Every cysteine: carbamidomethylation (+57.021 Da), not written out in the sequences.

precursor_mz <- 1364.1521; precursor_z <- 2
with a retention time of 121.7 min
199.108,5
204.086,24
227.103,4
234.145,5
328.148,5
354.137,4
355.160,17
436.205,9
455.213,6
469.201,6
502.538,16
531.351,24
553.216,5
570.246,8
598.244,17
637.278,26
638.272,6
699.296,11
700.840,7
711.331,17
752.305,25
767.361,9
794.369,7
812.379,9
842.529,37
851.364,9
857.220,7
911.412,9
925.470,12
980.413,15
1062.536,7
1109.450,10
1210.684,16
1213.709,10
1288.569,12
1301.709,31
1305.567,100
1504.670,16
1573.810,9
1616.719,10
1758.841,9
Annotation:
- b2, 199.108
- int PE, 227.103
- y2, 234.145
- b3, 328.148
- int PEQ, 355.160
- y4, 436.205
- int PVEE, 455.213
- int PEQN, 469.201
- b5-NH3, 553.216
- b5, 570.246
- int PEQNE, 598.244
- y6, 637.278
- b6, 699.296
- int PEQNEL, 711.331
- y7, 752.305
- b7-H2O, 794.369
- b7, 812.379
- y8, 851.364
- b8, 925.470
- y9, 980.413
- y10, 1109.450
- y12-NH3, 1288.569
- y12, 1305.567
- y14, 1504.670
Peptide candidates:
#1 TPEQNELLGLQAQPVEEVDNSSDSK | 0.99
Elemental formula: C113H183N31O47
Theoretical neutral mass: 2726.2883 Da
Precursor error: +0.5 ppm
Cleavages seen: 15 of 24
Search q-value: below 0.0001
Protein match: Putative zinc finger protein (A0A3Q0KMC4)
Precursor neutral mass: 2726.290 Da
Residues the ladder does not order: T1-P2, Q4-N5, G9-Q11, A12-Q13, P14-V15, N20-S21, S22-D23, S24-K25

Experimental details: Sampled organism(s): Schistosoma mansoni. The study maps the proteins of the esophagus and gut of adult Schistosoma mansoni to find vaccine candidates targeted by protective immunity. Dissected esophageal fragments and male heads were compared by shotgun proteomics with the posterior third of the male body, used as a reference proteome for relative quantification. The proteins underwent trypsin digestion.